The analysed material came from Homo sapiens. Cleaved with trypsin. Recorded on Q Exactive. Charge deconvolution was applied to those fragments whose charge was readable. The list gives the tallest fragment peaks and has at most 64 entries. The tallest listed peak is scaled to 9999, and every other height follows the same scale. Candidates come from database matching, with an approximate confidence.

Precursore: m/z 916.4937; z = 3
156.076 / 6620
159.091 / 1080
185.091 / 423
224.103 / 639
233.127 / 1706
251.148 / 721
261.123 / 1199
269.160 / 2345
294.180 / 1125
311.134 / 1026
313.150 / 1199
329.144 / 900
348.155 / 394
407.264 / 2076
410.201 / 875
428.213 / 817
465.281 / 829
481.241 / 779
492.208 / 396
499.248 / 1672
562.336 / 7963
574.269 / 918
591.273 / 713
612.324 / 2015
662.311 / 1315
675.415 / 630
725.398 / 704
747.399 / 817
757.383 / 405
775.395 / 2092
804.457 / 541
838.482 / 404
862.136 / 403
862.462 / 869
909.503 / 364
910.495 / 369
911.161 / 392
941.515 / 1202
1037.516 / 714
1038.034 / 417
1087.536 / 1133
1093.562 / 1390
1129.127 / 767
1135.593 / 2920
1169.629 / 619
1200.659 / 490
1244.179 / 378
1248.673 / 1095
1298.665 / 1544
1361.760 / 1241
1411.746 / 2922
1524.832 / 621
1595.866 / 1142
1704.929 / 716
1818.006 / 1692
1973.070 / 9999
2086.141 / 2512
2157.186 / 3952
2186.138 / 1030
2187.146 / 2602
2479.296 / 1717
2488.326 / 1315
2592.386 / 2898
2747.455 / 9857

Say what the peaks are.
ion	m/z
y17+	1973.070
p+	2747.455
y5+	562.336
y1+	156.076
y19+	2157.186
y10+	1135.593
b24+	2592.386
b20+ 13C	2187.146
y18+	2086.141
y2+	269.160
b8+	775.395
int. LPPV	407.264
b23+	2479.296
a2+	233.127
int. PSGSVA	499.248
b20++	1093.562
b7+	662.311
y12+	1361.760
y8+	941.515
int. PSQ	313.150
b2+	261.123
b11+	1087.536
int. PPV	294.180
y11+	1248.673
W immonium	159.091
b20+	2186.138
int. PSGS	329.144
y4+	465.281
int. PSGSV	428.213
a8+	747.399
y2-H2O+	251.148
b6+	591.273
int. PSQWLL	725.398
y6+	675.415
y7+	804.457
y22++	1200.659
int. PS	185.091
b8-H2O+	757.383
y24+++	862.136
b5+	492.208
b3+	348.155
y23++	1244.179
p-H2O+++	910.495

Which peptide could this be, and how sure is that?
* YPSGSVALPSQWLLIGHHELPPVLH, 99%